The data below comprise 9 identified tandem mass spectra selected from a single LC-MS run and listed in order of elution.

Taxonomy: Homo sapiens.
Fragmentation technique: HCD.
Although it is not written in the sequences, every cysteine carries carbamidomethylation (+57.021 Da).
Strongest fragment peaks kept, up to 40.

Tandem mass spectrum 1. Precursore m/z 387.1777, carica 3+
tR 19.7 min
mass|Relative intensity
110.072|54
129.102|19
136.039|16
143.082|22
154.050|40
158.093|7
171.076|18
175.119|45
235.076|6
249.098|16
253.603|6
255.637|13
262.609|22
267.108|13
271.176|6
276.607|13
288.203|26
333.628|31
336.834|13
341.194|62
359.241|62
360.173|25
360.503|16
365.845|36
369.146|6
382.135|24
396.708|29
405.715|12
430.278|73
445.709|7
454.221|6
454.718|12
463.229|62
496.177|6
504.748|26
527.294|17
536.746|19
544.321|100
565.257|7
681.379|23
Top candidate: SM[+15.9949]DEHNAALR
Match confidence: confident, 99%
Elemental formula: C45H74N16O18S | Precursor error: +2.2 ppm
Fragment assignments:
y5: 544.32
y4: 430.28
y8++: 463.23
y3: 359.24
y6++: 341.19
imm H: 110.07
y1: 175.12
prec-CH4SO+++: 365.85
y7-H2O++: 396.71
y2: 288.20
y9-CH4SO++: 504.75
int. DEH: 382.14
y6: 681.38
int. AA: 143.08
y9++: 536.75
b2-CH4SO: 171.08
y5-NH3: 527.29
int. EH-H2O: 249.10
int. EH: 267.11
y8-NH3++: 454.72
y7++: 405.72
y1-NH3: 158.09
b2: 235.08
y2-NH3: 271.18
y8-H2O++: 454.22
int. DEHN: 496.18

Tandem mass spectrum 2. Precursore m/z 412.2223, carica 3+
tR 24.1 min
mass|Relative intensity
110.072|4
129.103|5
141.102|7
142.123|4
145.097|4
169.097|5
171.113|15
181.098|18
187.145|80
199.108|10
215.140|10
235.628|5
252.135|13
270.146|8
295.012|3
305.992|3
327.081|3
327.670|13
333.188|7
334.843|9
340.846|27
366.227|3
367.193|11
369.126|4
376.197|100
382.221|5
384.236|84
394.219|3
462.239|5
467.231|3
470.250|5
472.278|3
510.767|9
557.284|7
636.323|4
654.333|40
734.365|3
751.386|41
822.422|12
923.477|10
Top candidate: TIPTAPPSHTGR
Match confidence: confident, 99%
Elemental formula: C53H87N17O17 | Precursor error: -1.2 ppm
Fragment assignments:
y7++: 376.20
a2: 187.15
y7: 751.39
y6: 654.33
y10+++: 340.85
int. PT-H2O: 181.10
int. PT-CO: 171.11
y6++: 327.67
int. PTA-H2O: 252.14
y8: 822.42
y7-H2O++: 367.19
y9: 923.48
b2: 215.14
int. PT: 199.11
y10++: 510.77
int. PTA: 270.15
y3: 333.19
int. AP-CO: 141.10
y5: 557.28
y4: 470.25
int. AP: 169.10
y9++: 462.24
y4++: 235.63
y6-H2O: 636.32
imm H: 110.07
y7-NH3: 734.37

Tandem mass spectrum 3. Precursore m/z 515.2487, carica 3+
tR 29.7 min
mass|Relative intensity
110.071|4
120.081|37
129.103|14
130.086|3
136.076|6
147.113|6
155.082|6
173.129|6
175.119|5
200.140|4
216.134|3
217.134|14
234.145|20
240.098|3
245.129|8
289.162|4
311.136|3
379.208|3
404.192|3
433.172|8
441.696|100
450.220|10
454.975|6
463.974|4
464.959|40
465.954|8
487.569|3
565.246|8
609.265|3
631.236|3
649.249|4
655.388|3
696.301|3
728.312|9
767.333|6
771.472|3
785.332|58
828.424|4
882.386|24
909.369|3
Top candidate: [+42.0106]-STKRFPGYDSESK
Match confidence: probable, 90%
Elemental formula: C67H102N18O24 | Precursor error: -4.6 ppm
Fragment assignments:
y8++: 441.70
y7: 785.33
imm F: 120.08
y8: 882.39
y2: 234.15
int. FP-CO: 217.13
y1-H2O: 129.10
y4: 450.22
y6: 728.31
int. FP: 245.13
y5: 565.25
int. PGYD: 433.17
y1: 147.11
int. PG: 155.08
imm Y: 136.08
int. PGYDSE: 649.25
y1-NH3: 130.09
y2-H2O: 216.13

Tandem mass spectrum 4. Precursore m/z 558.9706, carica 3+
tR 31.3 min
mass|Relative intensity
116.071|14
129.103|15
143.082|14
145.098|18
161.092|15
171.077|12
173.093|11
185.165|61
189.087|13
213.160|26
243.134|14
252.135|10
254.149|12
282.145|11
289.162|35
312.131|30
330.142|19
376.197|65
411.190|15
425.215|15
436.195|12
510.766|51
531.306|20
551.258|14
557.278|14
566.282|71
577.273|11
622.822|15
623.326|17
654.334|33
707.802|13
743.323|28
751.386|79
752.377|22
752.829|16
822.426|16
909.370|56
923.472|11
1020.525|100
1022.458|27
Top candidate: VLNGGTIPTAPPSHTGR
Match confidence: probable, 90%
Elemental formula: C72H119N23O23 | Precursor error: +3.0 ppm
Fragment assignments:
y10: 1020.53
y7: 751.39
y7++: 376.20
a2: 185.17
y10++: 510.77
y6: 654.33
b2: 213.16
int. NGGT: 330.14
int. TA-CO: 145.10
y8: 822.43
y5: 557.28
int. TA: 173.09
int. PPS: 282.15
int. PPSHTG: 577.27
y9: 923.47

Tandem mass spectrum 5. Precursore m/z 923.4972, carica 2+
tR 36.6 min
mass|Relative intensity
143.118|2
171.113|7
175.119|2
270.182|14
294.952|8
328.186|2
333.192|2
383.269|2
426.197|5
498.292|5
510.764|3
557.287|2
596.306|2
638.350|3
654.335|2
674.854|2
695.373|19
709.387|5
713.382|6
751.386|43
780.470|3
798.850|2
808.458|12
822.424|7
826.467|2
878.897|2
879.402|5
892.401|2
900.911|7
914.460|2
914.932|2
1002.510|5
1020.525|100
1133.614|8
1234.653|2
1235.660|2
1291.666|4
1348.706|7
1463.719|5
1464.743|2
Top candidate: AVVLN[+0.9840]GGTIPTAPPSHTGR
Match confidence: confident, 99%
Elemental formula: C80H132N24O26 | Precursor error: +2.9 ppm
Fragment assignments:
y10: 1020.53
y7: 751.39
b8-H2O: 695.37
b3: 270.18
b9-H2O: 808.46
y11: 1133.61
y14: 1348.71
y8: 822.42
b2: 171.11
b8: 713.38
b5: 498.29
y10-H2O: 1002.51
y15: 1463.72
y13: 1291.67
y10++: 510.76
y12 iso1: 1235.66
b4: 383.27
int. VLN[+0.9840]: 328.19
b9: 826.47
y6: 654.34
y12: 1234.65
y5: 557.29
y3: 333.19
y14++: 674.85
a2: 143.12
y1: 175.12

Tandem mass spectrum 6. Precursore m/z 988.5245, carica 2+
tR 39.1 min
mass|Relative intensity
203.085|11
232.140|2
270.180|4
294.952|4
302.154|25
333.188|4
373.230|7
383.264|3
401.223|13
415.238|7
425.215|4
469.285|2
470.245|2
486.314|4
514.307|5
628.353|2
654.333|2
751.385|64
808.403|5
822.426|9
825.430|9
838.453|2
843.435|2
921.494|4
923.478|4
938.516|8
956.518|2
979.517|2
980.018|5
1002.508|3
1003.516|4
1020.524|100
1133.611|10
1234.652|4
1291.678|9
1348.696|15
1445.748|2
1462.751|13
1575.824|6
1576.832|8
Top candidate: MAVVLNGGTIPTAPPSHTGR
Match confidence: confident, 99%
Elemental formula: C85H142N26O26S | Precursor error: +1.8 ppm
Fragment assignments:
y10: 1020.52
y7: 751.39
b3: 302.15
y14: 1348.70
y15: 1462.75
b4: 401.22
b2: 203.09
y11: 1133.61
y8: 822.43
b9-H2O: 825.43
y13: 1291.68
y16 iso1: 1576.83
b10-H2O: 938.52
a4: 373.23
y16: 1575.82
b5: 514.31
prec-NH3++: 980.02
y9: 923.48
a5: 486.31
y3: 333.19
y12: 1234.65
int. AVV: 270.18
int. AVVL: 383.26
y10-H2O: 1002.51
b10: 956.52
y6: 654.33
b6: 628.35
y4: 470.25
prec-H2O++: 979.52
b9: 843.44
y2: 232.14

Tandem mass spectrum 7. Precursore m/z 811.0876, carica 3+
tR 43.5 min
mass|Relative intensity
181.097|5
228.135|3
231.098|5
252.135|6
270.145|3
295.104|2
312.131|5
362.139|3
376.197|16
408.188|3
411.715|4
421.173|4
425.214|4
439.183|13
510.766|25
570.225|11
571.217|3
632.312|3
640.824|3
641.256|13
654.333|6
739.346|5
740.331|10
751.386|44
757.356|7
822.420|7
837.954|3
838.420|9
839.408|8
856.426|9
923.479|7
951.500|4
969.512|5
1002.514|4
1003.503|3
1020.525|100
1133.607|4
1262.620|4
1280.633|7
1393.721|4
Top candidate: QPTEMAVVLNGGTIPTAPPSHTGR
Match confidence: probable, 90%
Elemental formula: C104H171N31O34S | Precursor error: +3.5 ppm
Fragment assignments:
y10: 1020.53
y7: 751.39
y10++: 510.77
y7++: 376.20
b4-NH3: 439.18
b6-NH3: 641.26
b5-NH3: 570.23
b7-NH3: 740.33
b8: 856.43
b8-H2O: 838.42
y9: 923.48
b13-H2O: 1280.63
y8: 822.42
b7: 757.36
y6: 654.33
int. PTA-H2O: 252.14
int. TE: 231.10
b7-H2O: 739.35
b9: 969.51
y10-H2O: 1002.51
b9-H2O: 951.50
y11: 1133.61
b14-H2O: 1393.72
y8++: 411.72
y10-NH3: 1003.50
y17++: 837.95
int. TEM: 362.14
int. PTA: 270.15
int. LN: 228.14

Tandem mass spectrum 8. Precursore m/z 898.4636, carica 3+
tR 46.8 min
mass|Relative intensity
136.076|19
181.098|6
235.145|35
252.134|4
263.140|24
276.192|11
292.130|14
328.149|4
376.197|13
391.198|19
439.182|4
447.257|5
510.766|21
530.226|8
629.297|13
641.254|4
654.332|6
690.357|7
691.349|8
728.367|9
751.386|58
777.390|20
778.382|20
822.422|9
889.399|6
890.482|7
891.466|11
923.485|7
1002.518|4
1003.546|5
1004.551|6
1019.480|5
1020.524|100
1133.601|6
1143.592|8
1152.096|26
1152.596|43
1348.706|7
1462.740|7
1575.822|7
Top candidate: VYQPTEMAVVLNGGTIPTAPPSHTGR
Match confidence: probable, 90%
Elemental formula: C118H189N33O37S | Precursor error: +1.7 ppm
Fragment assignments:
y10: 1020.52
y7: 751.39
y23++ iso1: 1152.60
a2: 235.15
y23++: 1152.10
b2: 263.14
y10++: 510.77
imm Y: 136.08
b3: 391.20
int. YQ: 292.13
y7++: 376.20
int. PTEMAV: 629.30
y8: 822.42
y23-NH3++: 1143.59
int. PTEMA: 530.23
y14: 1348.71
y16: 1575.82
y15: 1462.74
y6: 654.33
y11: 1133.60
b9: 1019.48
int. PTE: 328.15
y10-H2O: 1002.52

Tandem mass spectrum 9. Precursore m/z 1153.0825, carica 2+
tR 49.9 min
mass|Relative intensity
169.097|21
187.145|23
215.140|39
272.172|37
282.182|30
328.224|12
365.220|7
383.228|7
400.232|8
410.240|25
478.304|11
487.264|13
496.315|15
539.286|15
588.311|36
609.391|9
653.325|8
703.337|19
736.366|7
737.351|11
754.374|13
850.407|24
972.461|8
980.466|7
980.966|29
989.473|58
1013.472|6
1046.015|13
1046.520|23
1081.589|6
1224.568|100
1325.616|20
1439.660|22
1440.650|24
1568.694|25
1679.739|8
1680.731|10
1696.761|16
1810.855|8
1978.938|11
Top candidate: TLLPALQENTPNYFDTSQPR
Match confidence: confident, 99%
Elemental formula: C102H157N27O34 | Precursor error: +5.1 ppm
Fragment assignments:
y10: 1224.57
y17++: 989.47
b2: 215.14
y2: 272.17
y5: 588.31
int. LPA: 282.18
y17-NH3++: 980.97
y13: 1568.69
int. PALQ: 410.24
y7: 850.41
a2: 187.15
y18++ iso1: 1046.52
y12: 1439.66
int. PA: 169.10
y11: 1325.62
y6: 703.34
y14: 1696.76
b5: 496.32
int. PALQE: 539.29
y18++: 1046.02
y4: 487.26
b3: 328.22
b5-H2O: 478.30
y14-NH3 iso1: 1680.73
y3: 400.23
y14-NH3: 1679.74
int. PALQEN: 653.33
y17-H2O++: 980.47
y8: 1013.47
b10: 1081.59